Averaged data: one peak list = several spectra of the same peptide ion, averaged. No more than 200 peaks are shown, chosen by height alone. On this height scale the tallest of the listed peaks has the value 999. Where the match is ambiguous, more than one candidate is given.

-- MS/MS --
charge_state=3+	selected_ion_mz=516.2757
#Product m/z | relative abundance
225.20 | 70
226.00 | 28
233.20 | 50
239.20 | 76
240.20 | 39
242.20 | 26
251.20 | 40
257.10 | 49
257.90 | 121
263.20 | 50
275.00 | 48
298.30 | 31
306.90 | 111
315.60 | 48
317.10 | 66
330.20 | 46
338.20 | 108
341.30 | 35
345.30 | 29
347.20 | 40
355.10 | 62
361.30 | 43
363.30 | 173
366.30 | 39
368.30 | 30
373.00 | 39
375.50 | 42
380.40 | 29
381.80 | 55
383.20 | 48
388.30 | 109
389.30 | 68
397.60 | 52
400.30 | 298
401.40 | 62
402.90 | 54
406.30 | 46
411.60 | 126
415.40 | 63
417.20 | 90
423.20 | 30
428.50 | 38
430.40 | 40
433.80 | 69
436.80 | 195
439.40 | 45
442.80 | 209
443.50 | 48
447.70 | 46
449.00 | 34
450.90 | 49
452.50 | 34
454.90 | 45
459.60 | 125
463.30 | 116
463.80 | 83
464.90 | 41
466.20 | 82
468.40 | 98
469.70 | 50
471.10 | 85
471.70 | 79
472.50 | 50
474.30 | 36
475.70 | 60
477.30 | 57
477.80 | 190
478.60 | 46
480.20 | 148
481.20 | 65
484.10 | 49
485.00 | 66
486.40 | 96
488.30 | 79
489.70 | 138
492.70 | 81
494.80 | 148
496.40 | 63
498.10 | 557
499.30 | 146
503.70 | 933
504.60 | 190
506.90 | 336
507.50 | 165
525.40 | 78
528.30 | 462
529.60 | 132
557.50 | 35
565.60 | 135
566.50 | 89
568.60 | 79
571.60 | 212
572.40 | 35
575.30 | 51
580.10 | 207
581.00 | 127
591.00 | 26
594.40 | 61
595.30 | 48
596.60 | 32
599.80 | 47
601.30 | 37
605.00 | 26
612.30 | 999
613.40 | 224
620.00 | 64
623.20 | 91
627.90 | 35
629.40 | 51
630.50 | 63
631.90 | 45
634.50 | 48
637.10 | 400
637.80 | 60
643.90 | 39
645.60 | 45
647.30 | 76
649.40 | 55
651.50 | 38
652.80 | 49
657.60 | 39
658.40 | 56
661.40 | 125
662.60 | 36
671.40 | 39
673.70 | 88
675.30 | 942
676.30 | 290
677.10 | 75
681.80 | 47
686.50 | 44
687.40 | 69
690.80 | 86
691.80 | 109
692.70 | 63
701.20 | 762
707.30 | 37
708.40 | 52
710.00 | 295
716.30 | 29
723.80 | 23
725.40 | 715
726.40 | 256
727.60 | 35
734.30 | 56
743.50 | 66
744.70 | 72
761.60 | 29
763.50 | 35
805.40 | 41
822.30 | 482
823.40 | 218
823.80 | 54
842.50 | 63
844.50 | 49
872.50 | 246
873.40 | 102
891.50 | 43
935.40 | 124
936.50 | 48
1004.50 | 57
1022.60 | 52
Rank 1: RQDQFFISHIQK (confident, 99%)
Mods: none; Molecular formula: C70H107N21O19; Theoretical neutral mass: 1545.8052 Da; Matched intensity: 42%; Protein: Uncharacterized helicase C694.02 (SPAC694.02, Q9P7T8); Order not shown by the fragments: R1-D3, S8-H9
Ion assignments:
388.30 → y3
612.30 → y5
306.90 → y5^2
725.40 → y6
363.30 → y6^2
872.50 → y7
436.80 → y7^2
400.30 → b3
528.30 → b4
675.30 → b5
338.20 → b5^2
822.30 → b6
411.60 → b6^2
935.40 → b7
468.40 → b7^2
637.10 → b10^2
701.20 → b11^2
691.80 → b11-H2O^2
401.40 → b3 13C
613.40 → y5 13C
676.30 → b5 13C
726.40 → y6 13C
823.40 → b6 13C
873.40 → y7 13C
936.50 → b7 13C

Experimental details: Material from Schizosaccharomyces pombe was analysed. The technique used to fragment the peptides was CID. MS2 resolution: low (0.5 m/z tolerance).